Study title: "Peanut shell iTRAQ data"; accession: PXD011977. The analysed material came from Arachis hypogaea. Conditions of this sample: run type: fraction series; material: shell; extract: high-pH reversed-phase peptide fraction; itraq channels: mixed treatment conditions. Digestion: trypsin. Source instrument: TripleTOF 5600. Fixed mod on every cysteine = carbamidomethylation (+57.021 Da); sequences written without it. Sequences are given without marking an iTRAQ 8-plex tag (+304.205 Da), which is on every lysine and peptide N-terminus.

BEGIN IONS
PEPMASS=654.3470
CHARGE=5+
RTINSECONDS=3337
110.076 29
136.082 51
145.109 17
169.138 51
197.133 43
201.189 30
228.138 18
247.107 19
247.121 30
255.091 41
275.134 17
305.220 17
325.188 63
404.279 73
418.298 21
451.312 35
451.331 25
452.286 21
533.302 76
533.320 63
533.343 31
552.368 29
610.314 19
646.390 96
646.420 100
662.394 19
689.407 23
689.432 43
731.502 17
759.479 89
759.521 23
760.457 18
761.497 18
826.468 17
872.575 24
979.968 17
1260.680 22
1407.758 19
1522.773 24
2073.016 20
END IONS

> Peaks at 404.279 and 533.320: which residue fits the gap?
With a residue mass of 129.043, glutamate (E) matches the gap of 129.041.

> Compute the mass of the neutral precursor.
Applying (m/z − 1.00728) × 5 yields 3266.699 Da.

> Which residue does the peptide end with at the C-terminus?
K, lysine.

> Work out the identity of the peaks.
451.31 -> y1+, 552.37 -> y2+, 689.43 -> y3+, 826.47 -> y4+, 1260.68 -> y8+, 1407.76 -> y9+, 1522.77 -> y10+, 979.97 -> y14++, 404.28 -> b1+, 533.32 -> b2+, 646.42 -> b3+, 759.48 -> b4+, 872.58 -> b5+, 610.31 -> int(PVQIGD)

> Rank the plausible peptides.
VELLLPVQIGDYTDFFSSLHHTK
How sure: 99%
Runners-up: none

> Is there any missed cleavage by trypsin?
Count: 0.